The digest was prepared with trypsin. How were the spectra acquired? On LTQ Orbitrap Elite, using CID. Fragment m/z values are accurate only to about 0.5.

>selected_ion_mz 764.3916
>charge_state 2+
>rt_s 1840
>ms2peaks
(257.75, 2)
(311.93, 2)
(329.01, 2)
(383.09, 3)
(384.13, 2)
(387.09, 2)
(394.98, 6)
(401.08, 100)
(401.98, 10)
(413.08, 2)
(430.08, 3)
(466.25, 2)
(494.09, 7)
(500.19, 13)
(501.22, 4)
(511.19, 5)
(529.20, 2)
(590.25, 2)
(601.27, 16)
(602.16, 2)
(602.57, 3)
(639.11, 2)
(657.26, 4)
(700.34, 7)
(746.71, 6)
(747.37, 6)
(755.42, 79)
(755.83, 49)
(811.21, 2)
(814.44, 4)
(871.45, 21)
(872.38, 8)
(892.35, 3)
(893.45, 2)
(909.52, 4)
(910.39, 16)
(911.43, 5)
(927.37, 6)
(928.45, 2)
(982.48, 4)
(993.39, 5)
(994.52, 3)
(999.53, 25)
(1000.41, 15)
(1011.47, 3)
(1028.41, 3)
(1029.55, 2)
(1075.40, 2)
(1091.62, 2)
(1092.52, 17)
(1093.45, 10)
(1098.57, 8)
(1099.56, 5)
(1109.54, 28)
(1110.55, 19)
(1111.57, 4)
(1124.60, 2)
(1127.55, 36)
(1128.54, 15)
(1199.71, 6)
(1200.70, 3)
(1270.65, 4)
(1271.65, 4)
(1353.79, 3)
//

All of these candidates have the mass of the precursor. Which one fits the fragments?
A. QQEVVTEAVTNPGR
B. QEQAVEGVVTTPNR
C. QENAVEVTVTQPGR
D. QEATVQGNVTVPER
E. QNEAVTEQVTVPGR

Choice D (QEATVQGNVTVPER).

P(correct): 99%
Ions assigned: y3 (401.08); y4 (500.19); y5 (601.27); y6 (700.34); y7 (814.44); y8 (871.45); y9 (999.53); y10 (1098.57); y11 (1199.71); y12 (1270.65); b4 (430.08); b5 (529.20); b6 (657.26); b9 (927.37); b10 (1028.41); b11 (1127.55); y3-18 (383.09); y9-17 (982.48); b4-17 (413.08); b5-18 (511.19); b9-18 (909.52); b9-17 (910.39); b10-17 (1011.47); b11-18 (1109.54); parent-18^2 (755.42); y3 M+1 (401.98); y5 M+1 (602.16); y8 M+1 (872.38); b9-17 M+1 (911.43); b9 M+1 (928.45); y9 M+1 (1000.41); b10 M+1 (1029.55); b11 M+1 (1128.54); y11 M+1 (1200.70); y12 M+1 (1271.65)